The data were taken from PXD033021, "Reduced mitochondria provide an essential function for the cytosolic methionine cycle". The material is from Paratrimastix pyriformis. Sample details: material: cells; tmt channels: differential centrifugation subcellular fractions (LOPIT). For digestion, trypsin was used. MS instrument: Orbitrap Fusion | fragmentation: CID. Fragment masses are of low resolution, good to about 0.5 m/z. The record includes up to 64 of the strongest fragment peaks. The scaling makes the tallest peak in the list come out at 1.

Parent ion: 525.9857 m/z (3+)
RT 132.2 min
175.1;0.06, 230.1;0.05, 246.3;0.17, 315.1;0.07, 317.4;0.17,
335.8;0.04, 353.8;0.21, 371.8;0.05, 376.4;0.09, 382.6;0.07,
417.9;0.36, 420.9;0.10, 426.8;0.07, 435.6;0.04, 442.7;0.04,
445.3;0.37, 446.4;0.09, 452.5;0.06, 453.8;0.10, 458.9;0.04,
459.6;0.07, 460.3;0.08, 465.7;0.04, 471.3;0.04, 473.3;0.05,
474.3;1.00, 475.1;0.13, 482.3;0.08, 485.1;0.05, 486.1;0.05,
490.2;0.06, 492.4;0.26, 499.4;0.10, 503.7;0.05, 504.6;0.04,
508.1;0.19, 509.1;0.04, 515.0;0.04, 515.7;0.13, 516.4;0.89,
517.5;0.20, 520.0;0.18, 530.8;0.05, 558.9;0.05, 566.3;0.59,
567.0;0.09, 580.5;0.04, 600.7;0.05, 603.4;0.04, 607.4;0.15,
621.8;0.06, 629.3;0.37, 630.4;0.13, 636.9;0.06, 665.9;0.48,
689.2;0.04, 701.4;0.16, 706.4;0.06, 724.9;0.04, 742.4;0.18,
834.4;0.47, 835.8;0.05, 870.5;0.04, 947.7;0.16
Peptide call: (+229.16)-LTYVQLLAQAAR (prob. 99%)
Molecular formula: C69[13C]4H123N18[15N]O19 | Cleavages seen: 9 of 11 | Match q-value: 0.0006 | Order taken from the database: L1-Y3
Peak annotations: 175.1 y1, 246.3 y2, 317.4 y3, 353.8 b4++, 371.8 y7++, 417.9 b5++, 445.3 y4, 446.4 y4 iso1, 474.3 b6++, 499.4 y5-NH3, 516.4 y5, 517.5 y5 iso1, 566.3 b8++, 607.4 b3, 629.3 y6, 665.9 b10++, 701.4 b11++, 706.4 b4, 742.4 y7, 834.4 b5, 870.5 y8, 947.7 b6